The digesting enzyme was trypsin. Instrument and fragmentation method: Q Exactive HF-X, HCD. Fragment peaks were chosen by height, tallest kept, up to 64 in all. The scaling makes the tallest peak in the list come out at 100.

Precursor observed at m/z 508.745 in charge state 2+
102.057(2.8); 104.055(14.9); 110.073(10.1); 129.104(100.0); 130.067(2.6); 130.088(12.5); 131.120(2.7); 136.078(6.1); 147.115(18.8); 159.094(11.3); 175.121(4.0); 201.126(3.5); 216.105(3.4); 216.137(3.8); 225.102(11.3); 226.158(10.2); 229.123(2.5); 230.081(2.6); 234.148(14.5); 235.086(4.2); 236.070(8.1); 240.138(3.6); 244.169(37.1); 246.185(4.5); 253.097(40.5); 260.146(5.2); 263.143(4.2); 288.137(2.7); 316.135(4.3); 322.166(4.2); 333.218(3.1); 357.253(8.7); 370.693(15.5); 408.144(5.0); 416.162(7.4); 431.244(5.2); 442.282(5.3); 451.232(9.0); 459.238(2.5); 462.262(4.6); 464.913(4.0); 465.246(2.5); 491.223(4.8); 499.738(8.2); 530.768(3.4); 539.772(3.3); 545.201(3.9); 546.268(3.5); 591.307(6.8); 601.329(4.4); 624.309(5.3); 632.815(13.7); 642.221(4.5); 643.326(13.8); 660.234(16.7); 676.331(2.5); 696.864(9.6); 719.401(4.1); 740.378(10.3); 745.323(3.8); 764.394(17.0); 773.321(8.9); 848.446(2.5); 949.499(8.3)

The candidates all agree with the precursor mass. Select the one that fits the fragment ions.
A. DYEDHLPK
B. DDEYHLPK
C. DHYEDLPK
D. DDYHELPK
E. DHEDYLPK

Candidate C, DHYEDLPK. Match counts for b and y ions: 7 for A, 6 for B, 11 for C, 6 for D and 8 for E.

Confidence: 99%
Ions assigned: 147.115: y1, 244.169: y2, 357.253: y3, 601.329: y5, 764.394: y6, 451.232: y7^2+, 253.097: b2, 416.162: b3, 545.201: b4, 660.234: b5, 773.321: b6, 129.104: y1-H2O, 130.088: y1-NH3, 226.158: y2-H2O, 235.086: b2-H2O, 642.221: b5-H2O, 225.102: a2, 745.323: a6, 499.738: parent-H2O^2+, 408.144: internal YED, 102.057: Imm-E, 110.073: Imm-H, 136.078: Imm-Y